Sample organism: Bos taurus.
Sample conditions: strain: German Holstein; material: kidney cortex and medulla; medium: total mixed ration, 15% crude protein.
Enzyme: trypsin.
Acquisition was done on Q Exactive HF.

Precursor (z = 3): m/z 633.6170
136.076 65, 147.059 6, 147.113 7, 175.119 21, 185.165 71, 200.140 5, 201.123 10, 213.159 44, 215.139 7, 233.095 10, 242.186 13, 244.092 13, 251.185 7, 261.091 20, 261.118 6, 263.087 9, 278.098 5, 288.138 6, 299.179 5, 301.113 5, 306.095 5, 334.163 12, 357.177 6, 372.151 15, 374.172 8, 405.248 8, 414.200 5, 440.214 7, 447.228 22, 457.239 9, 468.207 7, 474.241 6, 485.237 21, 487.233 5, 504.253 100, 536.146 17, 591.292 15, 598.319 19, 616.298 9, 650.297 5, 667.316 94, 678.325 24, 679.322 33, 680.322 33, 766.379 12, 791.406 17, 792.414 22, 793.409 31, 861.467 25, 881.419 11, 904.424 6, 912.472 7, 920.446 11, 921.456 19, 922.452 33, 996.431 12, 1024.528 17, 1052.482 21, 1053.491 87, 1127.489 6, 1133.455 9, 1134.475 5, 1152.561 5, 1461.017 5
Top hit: AGDQIIC[Propionamide]MDDVYGGTNR
Reliability: 99%
Calculated mass: 1897.8298 Da
Bonds covered: 12 of 16
Precursor neutral mass: 1897.829 Da
Matched peaks: Imm-Y 136.076, y1 175.119, b3 244.092, int(GDQ) 301.113, y6 2+ 334.163, int(DQI) 357.177, b4 372.151, int(GDQI) 414.200, y4 447.228, a5 457.239, b5-NH3 468.207, b5 485.237, y5-NH3 487.233, y5 504.253, int(C[Propionamide]MDD) 536.146, b6 598.319, y6-NH3 650.297, y6 667.316, y7 766.379, y8 881.419, y9 996.431, y10 1127.489, b10 1133.455
Probable second peptide in the scan: LVMELSGEMVR (2+), giving b2 213.159, y5 591.292, y6 678.325, y7 791.406, y8 920.446